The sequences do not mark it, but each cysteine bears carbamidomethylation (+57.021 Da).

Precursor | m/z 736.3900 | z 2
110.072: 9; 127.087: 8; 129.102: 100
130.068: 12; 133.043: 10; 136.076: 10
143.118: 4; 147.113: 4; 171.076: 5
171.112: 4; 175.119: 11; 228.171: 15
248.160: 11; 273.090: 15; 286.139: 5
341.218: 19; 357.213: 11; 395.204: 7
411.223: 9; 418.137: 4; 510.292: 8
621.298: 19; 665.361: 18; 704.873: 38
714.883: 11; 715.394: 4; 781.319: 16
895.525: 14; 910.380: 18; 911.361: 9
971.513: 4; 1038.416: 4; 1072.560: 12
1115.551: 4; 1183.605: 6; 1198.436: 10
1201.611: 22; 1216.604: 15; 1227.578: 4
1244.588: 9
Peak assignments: 147.113 is y(1), 248.160 is y(2), 411.223 is y(3), 510.292 is y(4), 971.513 is y(8), 1072.560 is y(9), 1201.611 is y(10), 665.361 is y(11)(2+), 129.102 is y(1)-18, 1183.605 is y(10)-18, 136.076 is immonium Y
Best hit: (carb)-VKETADFKVYTK
Assignment confidence: 99%
Modifications: carbamylation on the N-terminus; Formula: C67H106N16O21; Backbone bonds with an ion: 8 of 11; From protein: Filamin-A (FLNA, P21333); Position in protein: 497-508; Protein's organism: Homo sapiens; Order not shown by the fragments: A5-K8

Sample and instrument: organism=Homo sapiens. The sample: material: saphenous vein tissue; clinical group: normal saphenous vein; extract: 4 M guanidine hydrochloride extract. Protease used: trypsin. Frag. method: HCD.